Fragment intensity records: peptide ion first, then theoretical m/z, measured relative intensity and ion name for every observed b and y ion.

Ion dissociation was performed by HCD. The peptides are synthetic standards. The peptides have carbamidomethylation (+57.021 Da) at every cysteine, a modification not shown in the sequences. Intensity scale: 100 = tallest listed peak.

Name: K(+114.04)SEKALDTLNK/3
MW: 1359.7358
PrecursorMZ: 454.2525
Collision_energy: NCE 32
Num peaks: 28
147.113 24 y1
238.147 2 y4²⁺
261.156 53 y2
295.661 1 y5²⁺
329.680 3 b5²⁺
352.203 4 y6²⁺
374.240 22 y3
386.222 2 b6²⁺
443.735 4 b7²⁺
451.769 18 y8²⁺
459.220 8 b3
475.287 56 y4
494.259 4 b8²⁺
516.290 8 y9²⁺
550.801 8 b9²⁺
559.806 55 y10²⁺
587.315 7 b4
590.314 100 y5
658.352 16 b5
703.398 35 y6
771.436 3 b6
774.436 32 y7
886.463 4 b7
902.531 9 y8
987.511 5 b8
1031.573 3 y9
1100.595 4 b9
1118.605 6 y10

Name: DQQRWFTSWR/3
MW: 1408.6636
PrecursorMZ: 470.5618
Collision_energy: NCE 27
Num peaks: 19
175.119 6 y1
224.619 2 y3²⁺
244.093 15 b2
264.630 2 b4²⁺
275.143 4 y4²⁺
357.670 5 b5²⁺
361.198 7 y2
431.204 4 b6²⁺
448.230 32 y3
481.728 2 b7²⁺
519.767 17 y7²⁺
528.253 13 b4
549.278 66 y4
583.796 100 y8²⁺
647.826 3 y9²⁺
696.346 18 y5
714.332 12 b5
861.400 5 b6
882.426 4 y6

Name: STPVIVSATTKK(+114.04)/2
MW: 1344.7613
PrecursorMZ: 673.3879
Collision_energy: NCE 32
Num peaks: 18
189.087 8 b2
261.156 14 y1
286.140 7 b3
385.208 26 b4
389.251 25 y2
481.287 3 y8²⁺
490.298 21 y3
498.292 10 b5
579.348 43 y10²⁺
591.346 26 y4
597.361 2 b6
629.872 1 y11²⁺
662.383 30 y5
749.415 100 y6
848.484 94 y7
961.568 70 y8
1060.636 12 y9
1157.689 15 y10